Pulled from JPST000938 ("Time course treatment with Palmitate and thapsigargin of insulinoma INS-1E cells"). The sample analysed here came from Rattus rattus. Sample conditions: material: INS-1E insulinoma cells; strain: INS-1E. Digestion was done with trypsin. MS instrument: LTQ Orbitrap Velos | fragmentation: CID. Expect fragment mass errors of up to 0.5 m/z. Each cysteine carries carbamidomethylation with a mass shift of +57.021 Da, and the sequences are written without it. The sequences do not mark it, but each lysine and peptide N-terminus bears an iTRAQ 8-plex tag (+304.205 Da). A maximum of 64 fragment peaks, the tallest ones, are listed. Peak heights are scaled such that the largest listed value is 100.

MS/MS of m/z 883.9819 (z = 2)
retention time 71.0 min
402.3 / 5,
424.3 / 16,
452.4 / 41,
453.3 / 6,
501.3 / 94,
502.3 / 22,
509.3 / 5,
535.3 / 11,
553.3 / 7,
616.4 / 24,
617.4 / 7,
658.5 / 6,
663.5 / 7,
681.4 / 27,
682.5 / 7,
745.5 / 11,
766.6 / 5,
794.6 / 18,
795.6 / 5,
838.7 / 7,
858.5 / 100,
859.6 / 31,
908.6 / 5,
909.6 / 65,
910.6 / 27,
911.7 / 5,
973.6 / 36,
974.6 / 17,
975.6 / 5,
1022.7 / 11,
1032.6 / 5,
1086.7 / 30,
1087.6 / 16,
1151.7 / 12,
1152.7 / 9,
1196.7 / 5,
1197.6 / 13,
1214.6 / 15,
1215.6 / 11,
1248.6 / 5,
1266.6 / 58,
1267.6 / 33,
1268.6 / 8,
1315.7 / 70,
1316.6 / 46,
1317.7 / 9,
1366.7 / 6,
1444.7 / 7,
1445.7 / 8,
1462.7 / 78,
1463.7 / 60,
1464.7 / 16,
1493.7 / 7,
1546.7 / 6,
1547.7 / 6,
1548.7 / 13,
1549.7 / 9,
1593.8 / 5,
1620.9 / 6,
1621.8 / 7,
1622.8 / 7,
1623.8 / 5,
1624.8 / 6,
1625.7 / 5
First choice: FTQLDLEDVQVR
Conf.: very strong
Lower-ranked matches: -
Theoretical neutral mass: 1765.9517 Da | Error: -1.4 ppm | Explained intensity: 75% | Cleavages seen: 9 of 11 | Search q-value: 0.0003 | Precursor neutral mass: 1765.949 Da | Residues the ladder does not order: Q10-R12
Interpreted peaks: y7 = 858.5, y4 = 501.3, y11 = 1315.7, b5 = 909.6, b8 = 1266.6, y11 isotope = 1316.6, b1 = 452.4, y8 = 973.6, b8 isotope = 1267.6, y7 isotope = 859.6, y9 = 1086.7, b3 = 681.4, b5 isotope = 910.6, y5 = 616.4, y4 isotope = 502.3, b4 = 794.6, y8 isotope = 974.6, a1 = 424.3, y9 isotope = 1087.6, y10 = 1214.6, y10-NH3 = 1197.6, b7 = 1151.7, b6 = 1022.7, y10 isotope = 1215.6, y6 = 745.5, b2-H2O = 535.3, b7 isotope = 1152.7, b3-H2O = 663.5, b3 isotope = 682.5, b2 = 553.3, y5 isotope = 617.4, b1 isotope = 453.3, y11++ = 658.5, y10-H2O = 1196.7, b4 isotope = 795.6, y3 = 402.3, b8-H2O = 1248.6, a4 = 766.6